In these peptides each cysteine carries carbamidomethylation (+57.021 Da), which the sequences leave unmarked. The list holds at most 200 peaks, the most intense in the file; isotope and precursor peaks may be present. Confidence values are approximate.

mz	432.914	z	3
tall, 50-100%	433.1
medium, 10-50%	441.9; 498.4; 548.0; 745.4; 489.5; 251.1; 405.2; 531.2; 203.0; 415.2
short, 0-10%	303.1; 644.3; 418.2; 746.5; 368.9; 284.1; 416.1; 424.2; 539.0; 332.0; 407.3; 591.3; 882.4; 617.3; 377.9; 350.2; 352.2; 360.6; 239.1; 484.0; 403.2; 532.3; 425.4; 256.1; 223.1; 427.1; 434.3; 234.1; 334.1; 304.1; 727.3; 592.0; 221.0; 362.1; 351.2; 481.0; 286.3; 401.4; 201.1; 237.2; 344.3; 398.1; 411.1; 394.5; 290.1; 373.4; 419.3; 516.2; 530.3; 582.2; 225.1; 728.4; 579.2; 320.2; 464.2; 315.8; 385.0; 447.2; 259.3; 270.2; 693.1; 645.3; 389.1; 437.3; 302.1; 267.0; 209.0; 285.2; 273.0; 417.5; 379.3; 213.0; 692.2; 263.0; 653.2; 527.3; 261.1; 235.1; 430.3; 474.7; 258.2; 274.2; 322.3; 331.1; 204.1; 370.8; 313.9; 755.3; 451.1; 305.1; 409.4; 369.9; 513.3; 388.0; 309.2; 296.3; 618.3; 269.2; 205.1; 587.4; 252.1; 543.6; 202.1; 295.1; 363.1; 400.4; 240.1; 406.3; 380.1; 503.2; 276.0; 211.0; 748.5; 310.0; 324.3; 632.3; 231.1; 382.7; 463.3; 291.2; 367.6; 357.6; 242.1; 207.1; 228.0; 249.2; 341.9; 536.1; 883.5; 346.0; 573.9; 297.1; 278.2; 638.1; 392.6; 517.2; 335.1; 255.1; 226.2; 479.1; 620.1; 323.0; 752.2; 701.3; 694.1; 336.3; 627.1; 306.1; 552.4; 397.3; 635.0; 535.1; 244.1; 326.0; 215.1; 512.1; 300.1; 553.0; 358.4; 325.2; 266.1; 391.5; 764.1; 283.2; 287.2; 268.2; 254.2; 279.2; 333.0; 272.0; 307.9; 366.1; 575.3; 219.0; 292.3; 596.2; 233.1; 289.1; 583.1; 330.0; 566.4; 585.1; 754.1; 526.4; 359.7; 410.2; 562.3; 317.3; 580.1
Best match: DSVLHTLLDRK
How sure: near certain
PTMs: none | Monoisotopic mass: 1295.7197 Da | Backbone bonds with an ion: 9 of 10 | Taxon: Bacillus subtilis | Order not shown by the fragments: R10-K11
Peak annotations: 203.0 (b2), 303.1 (y2), 373.4 (y6++), 415.2 (b4), 418.2 (y3), 419.3 (y3 isotope), 427.1 (precursor-H2O+++), 441.9 (y7++), 498.4 (y8++), 531.2 (y4), 532.3 (y4 isotope), 548.0 (y9++), 591.3 (y10++), 644.3 (y5), 645.3 (y5 isotope), 745.4 (y6), 746.5 (y6 isotope), 882.4 (y7), 883.5 (y7 isotope)

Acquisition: The biological material was derived from Bacillus subtilis subsp. subtilis NCIB 3610 = ATCC 6051 = DSM 10. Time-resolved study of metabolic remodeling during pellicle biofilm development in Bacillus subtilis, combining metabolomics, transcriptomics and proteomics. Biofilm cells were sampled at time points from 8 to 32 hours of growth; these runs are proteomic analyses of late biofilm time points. Sample details: strain: NCIB 3610; material: pellicle biofilm cells; time: 28 h. The digest was prepared with trypsin. Method used for fragmentation: HCD. MS2 resolution: low (0.5 m/z tolerance).